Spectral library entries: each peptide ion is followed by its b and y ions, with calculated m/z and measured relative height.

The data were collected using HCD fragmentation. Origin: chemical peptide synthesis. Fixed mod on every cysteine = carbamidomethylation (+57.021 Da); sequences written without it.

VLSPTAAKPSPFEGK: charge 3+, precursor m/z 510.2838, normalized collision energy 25
147.113 : 5 "y1";
204.134 : 28 "y2";
213.160 : 166 "b2";
289.153 : 2 "y5(2+)";
300.192 : 49 "b3";
333.177 : 4 "y3";
381.195 : 12 "y7(2+)";
445.243 : 3 "y8(2+)";
480.245 : 1 "y4";
480.761 : 3 "y9(2+)";
516.280 : 16 "y10(2+)";
566.803 : 43 "y11(2+)";
577.298 : 14 "y5";
615.330 : 286 "y12(2+)";
640.366 : 2 "b7";
658.846 : 1000 "y13(2+)";
664.330 : 7 "y6";
715.388 : 182 "y14(2+)";
761.383 : 67 "y7";
889.478 : 13 "y8";
960.515 : 12 "y9";
1031.552 : 8 "y10";
1132.600 : 7 "y11"

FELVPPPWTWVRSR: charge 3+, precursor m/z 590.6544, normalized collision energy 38
175.119 : 42 "y1";
262.151 : 21 "y2";
277.118 : 1000 "b2";
390.202 : 241 "b3";
402.727 : 9 "y6(2+)";
418.252 : 12 "y3";
489.271 : 5 "b4";
495.767 : 36 "y7(2+)";
517.320 : 13 "y4";
544.293 : 455 "y8(2+)";
592.820 : 899 "y9(2+)";
641.346 : 933 "y10(2+)";
690.880 : 59 "y11(2+)";
703.400 : 23 "y5";
747.422 : 27 "y12(2+)";
804.448 : 31 "y6";
811.944 : 11 "y13(2+)";
990.527 : 22 "y7";
1087.580 : 111 "y8";
1184.632 : 52 "y9";
1281.685 : 11 "y10"

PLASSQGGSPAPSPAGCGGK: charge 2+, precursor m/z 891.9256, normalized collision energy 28
147.113 : 38 "y1";
204.134 : 49 "y2";
211.144 : 303 "b2";
261.156 : 162 "y3";
282.181 : 341 "b3";
369.213 : 196 "b4";
421.186 : 83 "y4";
456.245 : 83 "b5";
478.208 : 303 "y5";
549.245 : 70 "y6";
584.304 : 152 "b6";
641.325 : 65 "b7";
646.298 : 705 "y7";
698.347 : 47 "b8";
707.823 : 37 "y16(2+)";
733.330 : 83 "y8";
785.379 : 325 "b9";
786.857 : 78 "y18(2+)";
830.383 : 982 "y9";
901.420 : 86 "y10";
953.469 : 253 "b11";
998.472 : 1000 "y11";
1085.504 : 147 "y12";
1137.553 : 97 "b13";
1142.526 : 178 "y13";
1199.547 : 491 "y14";
1327.606 : 126 "y15";
1414.638 : 120 "y16";
1501.670 : 116 "y17";
1572.707 : 74 "y18"

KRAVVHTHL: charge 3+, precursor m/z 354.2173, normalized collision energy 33
132.102 : 402 "y1";
269.161 : 1000 "y2";
346.222 : 351 "b6(2+)";
370.208 : 409 "y3";
455.309 : 603 "b4";
554.377 : 333 "b5"

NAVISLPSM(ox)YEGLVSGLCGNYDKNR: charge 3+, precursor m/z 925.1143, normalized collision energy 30
175.119 : 123 "y1";
186.087 : 324 "b2";
285.156 : 843 "b3";
289.162 : 44 "y2";
398.240 : 122 "b4";
417.257 : 158 "y3";
485.272 : 86 "b5";
532.284 : 29 "y4";
598.356 : 40 "b6";
809.390 : 34 "y6";
866.411 : 101 "y7";
922.933 : 43 "y16(2+)";
996.451 : 45 "y17(2+)";
1026.442 : 93 "y8";
1039.967 : 51 "y18(2+)";
1088.494 : 1000 "y19(2+)";
1145.036 : 125 "y20(2+)";
1188.552 : 307 "y21(2+)";
1196.548 : 134 "y10";
1245.094 : 158 "y22(2+)";
1283.580 : 319 "y11";
1382.648 : 146 "y12";
1552.754 : 104 "y14"

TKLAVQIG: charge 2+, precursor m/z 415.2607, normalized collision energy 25
189.123 : 427 "y2";
230.150 : 103 "b2";
257.173 : 20 "b5(2+)";
317.182 : 67 "y3";
321.203 : 450 "b6(2+)";
343.234 : 30 "b3";
377.745 : 48 "b7(2+)";
414.271 : 115 "b4";
416.250 : 30 "y4";
513.340 : 274 "b5";
600.372 : 20 "y6";
641.398 : 1000 "b6";
728.466 : 13 "y7";
754.482 : 15 "b7"

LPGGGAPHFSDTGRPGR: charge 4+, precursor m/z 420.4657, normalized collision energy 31
175.119 : 179 "y1";
211.144 : 70 "b2";
232.140 : 17 "y2";
271.662 : 21 "y5(2+)";
322.185 : 746 "y6(2+)";
329.193 : 167 "y3";
377.188 : 224 "y10(3+)";
379.699 : 43 "y7(2+)";
409.539 : 492 "y11(3+)";
423.215 : 309 "y8(2+)";
433.218 : 54 "y12(3+)";
452.225 : 54 "y13(3+)";
453.246 : 19 "b6";
471.232 : 241 "y14(3+)";
490.240 : 867 "y15(3+)";
496.749 : 762 "y9(2+)";
522.590 : 218 "y16(3+)";
565.279 : 352 "y10(2+)";
613.805 : 1000 "y11(2+)";
643.363 : 104 "y6";
649.323 : 40 "y12(2+)";
677.834 : 38 "y13(2+)";
706.345 : 116 "y14(2+)";
734.856 : 365 "y15(2+)";
845.422 : 43 "y8";
992.491 : 26 "y9"

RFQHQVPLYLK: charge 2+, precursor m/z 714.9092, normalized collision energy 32
147.113 : 282 "y1";
260.197 : 329 "y2";
304.177 : 15 "b2";
349.180 : 250 "b5(2+)";
398.714 : 704 "b6(2+)";
423.260 : 283 "y3";
432.235 : 53 "b3";
447.241 : 257 "b7(2+)";
503.783 : 857 "b8(2+)";
536.344 : 28 "y4";
569.294 : 130 "b4";
585.314 : 441 "b9(2+)";
633.397 : 533 "y5";
641.856 : 102 "b10(2+)";
697.353 : 202 "b5";
732.465 : 43 "y6";
796.421 : 1000 "b6";
860.524 : 11 "y7";
893.474 : 15 "b7";
997.583 : 17 "y8";
1006.558 : 313 "b8";
1125.641 : 13 "y9";
1169.621 : 356 "b9";
1282.705 : 130 "b10"

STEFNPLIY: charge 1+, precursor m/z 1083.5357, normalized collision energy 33
189.087 : 162 "b2";
295.165 : 512 "y2";
318.130 : 504 "b3";
465.198 : 257 "b4";
505.302 : 1000 "y4";
579.241 : 442 "b5";
676.294 : 364 "b6";
789.378 : 696 "b7";
902.462 : 261 "b8"

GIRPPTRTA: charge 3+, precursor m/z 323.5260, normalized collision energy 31
164.111 : 114 "b3(2+)";
171.113 : 73 "b2";
191.103 : 100 "y2";
321.682 : 111 "y6(2+)";
327.214 : 547 "b3";
347.204 : 129 "y3";
399.733 : 1000 "y7(2+)";
424.267 : 136 "b4";
448.251 : 308 "y4";
456.275 : 94 "y8(2+)";
545.304 : 480 "y5";
642.357 : 344 "y6"

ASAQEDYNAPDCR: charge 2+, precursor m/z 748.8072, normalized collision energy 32
159.076 : 165 "b2";
175.119 : 170 "y1";
230.114 : 100 "b3";
335.150 : 749 "y2";
358.172 : 121 "b4";
487.215 : 118 "b5";
547.229 : 1000 "y4";
602.242 : 82 "b6";
618.266 : 477 "y5";
732.309 : 530 "y6";
895.373 : 475 "y7";
950.385 : 102 "b9";
1010.400 : 642 "y8";
1139.442 : 659 "y9"